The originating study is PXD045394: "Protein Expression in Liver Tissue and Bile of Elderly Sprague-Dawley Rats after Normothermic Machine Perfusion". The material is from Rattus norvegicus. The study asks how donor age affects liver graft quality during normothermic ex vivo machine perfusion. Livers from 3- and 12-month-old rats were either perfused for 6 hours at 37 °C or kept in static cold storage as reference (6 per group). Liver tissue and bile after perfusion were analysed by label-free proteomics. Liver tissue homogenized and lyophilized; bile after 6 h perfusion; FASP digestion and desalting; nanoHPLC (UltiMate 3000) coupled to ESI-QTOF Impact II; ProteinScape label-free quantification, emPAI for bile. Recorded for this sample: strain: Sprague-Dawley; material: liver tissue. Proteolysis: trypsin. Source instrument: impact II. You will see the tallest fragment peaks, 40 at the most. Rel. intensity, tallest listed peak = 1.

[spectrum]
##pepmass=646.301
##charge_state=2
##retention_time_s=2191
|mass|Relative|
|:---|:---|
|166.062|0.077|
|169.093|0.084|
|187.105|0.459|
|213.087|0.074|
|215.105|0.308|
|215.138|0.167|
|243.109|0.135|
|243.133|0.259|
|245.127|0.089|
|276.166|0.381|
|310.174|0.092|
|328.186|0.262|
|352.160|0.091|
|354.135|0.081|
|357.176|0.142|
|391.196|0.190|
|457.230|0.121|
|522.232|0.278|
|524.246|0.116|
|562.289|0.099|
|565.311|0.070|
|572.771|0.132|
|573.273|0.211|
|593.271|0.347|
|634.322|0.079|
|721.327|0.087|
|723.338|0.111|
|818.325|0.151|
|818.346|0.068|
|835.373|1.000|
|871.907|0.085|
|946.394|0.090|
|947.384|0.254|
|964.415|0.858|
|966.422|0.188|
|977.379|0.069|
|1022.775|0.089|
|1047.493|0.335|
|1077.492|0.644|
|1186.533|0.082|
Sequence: DVLENQAMDTR - 99%
Monoisotopic mass: 1290.5874 Da
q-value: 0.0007
Peptide ends: one end was not made by the enzyme
Stretches of unproven order: D1-V2, T10-R11
Identified fragments: {"187.105": "a_2+", "215.105": "b_2+", "215.138": "LE-CO internal", "243.109": "NQ internal", "243.133": "LE internal", "276.166": "y_2+", "310.174": "b_3-H2O+", "328.186": "b_3+", "352.160": "y_6-H2O++", "357.176": "LEN internal", "391.196": "y_3+", "457.230": "b_4+", "522.232": "y_4+", "593.271": "y_5+", "721.327": "y_6+", "818.346": "y_7-NH3+", "835.373": "y_7+", "946.394": "y_8-H2O+", "947.384": "y_8-NH3+", "964.415": "y_8+", "1077.492": "y_9+"}